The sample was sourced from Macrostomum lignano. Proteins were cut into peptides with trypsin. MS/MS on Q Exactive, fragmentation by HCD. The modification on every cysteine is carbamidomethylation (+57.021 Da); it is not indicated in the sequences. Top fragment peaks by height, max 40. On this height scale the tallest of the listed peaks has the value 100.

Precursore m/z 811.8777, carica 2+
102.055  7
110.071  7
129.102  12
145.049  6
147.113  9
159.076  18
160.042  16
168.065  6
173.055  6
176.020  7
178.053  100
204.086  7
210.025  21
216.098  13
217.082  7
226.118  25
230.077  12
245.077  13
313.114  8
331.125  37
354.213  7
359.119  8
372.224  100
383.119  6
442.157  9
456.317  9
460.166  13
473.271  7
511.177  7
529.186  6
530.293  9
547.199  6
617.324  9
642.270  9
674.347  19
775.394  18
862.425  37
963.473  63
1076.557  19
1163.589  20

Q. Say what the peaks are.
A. 147.113 y1 +K, 372.224 y3 +PQ, 473.271 y4 +T, 530.293 y5 +G, 617.324 y6 +S, 674.347 y7 +G, 775.394 y8 +T, 862.425 y9 +S, 963.473 y10 +T, 1076.557 y11 +L, 1163.589 y12 +S, 159.076 b2 +TG, 216.098 b3 +G, 331.125 b4 +D, 460.166 b5 +E, 547.199 b6 +S, 129.102 y1-H2O, 354.213 y3-H2O, 313.114 b4-H2O, 442.157 b5-H2O, 529.186 b6-H2O, 642.270 b7-H2O, 173.055 internal GD, 217.082 internal ES, 226.118 internal PQ, 230.077 internal GGD, 245.077 internal DE, 359.119 internal GGDE, 102.055 imm. E

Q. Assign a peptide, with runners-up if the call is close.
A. TGGDESLTSTGSGTPQK
P(correct): 99%